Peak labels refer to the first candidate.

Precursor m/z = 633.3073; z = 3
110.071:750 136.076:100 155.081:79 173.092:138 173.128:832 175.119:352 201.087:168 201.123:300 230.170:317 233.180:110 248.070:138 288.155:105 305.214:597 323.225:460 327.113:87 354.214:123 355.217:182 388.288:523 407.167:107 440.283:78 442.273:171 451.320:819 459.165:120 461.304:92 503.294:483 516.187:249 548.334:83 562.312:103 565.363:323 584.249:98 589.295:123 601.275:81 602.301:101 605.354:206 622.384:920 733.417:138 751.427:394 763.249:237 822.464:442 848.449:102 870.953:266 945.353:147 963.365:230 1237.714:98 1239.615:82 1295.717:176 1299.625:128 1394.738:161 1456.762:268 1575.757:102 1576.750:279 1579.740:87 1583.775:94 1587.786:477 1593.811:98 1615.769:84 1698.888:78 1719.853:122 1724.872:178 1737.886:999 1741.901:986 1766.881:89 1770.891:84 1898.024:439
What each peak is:
ion	m/z
y1	451.320
y2	565.363
y3	622.384
y4	751.427
y5	822.464
b2	201.123
b3	288.155
b9	963.365
y2-NH3	548.334
y3-NH3	605.354
y4-H2O	733.417
b9-H2O	945.353
a2	173.128
PSC[+57.0215]N internal	459.165
PSC[+57.0215]NG internal	516.187
tag ion	305.214
First choice: SISC[+57.0215]PSC[+57.0215]NGLAEGNK[+304.2071] (99%)
Theoretical neutral mass: 1896.8994 Da; Error: +0.3 ppm; Intensity explained: 36%; Bonds covered: 8 of 14; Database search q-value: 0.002; Protein match: Teneurin-2 (Tenm2, Q9R1K2); Position in protein: 1222-1236; Species: Rattus norvegicus; Observed mass: 1896.900 Da

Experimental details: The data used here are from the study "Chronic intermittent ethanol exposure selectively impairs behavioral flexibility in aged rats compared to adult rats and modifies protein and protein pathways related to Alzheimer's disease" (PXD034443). The sample was obtained from Rattus norvegicus. Experimental condition: material: hippocampus; time: young adult (8 weeks old at start); tmt mix: ethanol gavage and water gavage rats; fraction: 13. Protein cleavage by trypsin. The peptides were measured on Q Exactive HF.